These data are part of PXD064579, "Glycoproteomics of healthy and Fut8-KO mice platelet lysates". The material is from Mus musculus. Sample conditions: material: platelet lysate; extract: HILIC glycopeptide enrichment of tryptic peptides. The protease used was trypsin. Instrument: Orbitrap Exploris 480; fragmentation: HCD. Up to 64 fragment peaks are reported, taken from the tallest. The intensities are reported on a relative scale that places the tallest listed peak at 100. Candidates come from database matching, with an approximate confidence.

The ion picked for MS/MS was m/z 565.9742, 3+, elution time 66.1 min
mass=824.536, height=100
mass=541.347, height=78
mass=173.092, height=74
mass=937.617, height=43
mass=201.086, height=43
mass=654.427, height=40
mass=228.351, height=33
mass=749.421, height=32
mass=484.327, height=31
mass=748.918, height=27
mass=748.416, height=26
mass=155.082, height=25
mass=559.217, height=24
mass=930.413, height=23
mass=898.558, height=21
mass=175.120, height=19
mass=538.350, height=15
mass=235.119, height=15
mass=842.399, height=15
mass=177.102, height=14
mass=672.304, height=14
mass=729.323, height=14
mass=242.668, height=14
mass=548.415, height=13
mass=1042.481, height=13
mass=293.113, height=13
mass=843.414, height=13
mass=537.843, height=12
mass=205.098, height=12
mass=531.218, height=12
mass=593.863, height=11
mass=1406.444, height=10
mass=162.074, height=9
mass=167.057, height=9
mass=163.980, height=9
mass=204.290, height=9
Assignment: AEYEEHLGILGPVIR
Reliability: secure, 99%
Lower-ranked matches: none found
PTMs: none; Calculated mass: 1694.8992 Da; Explained intensity: 71%; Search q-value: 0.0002; Source protein: Coagulation factor V (F5, O88783); Protein positions: 1595-1609; Taxon: Mus musculus; Measured neutral mass: 1694.901 Da; Order not fixed by the main ion series: A1-E2, Y3-E5, G8-I9, P12-I14
Peaks accounted for: y8 (824.536), y5 (541.347), a2 (173.092), y9 (937.617), b2 (201.086), y6 (654.427), y13(2+) 13C2 (749.421), y4 (484.327), y13(2+) 13C (748.918), y13(2+) (748.416), int GP (155.082), int YEEH (559.217), y1 (175.120), y10(2+) 13C (538.350), y4(2+) (242.668), b9 (1042.481), int EY (293.113), y10(2+) (537.843)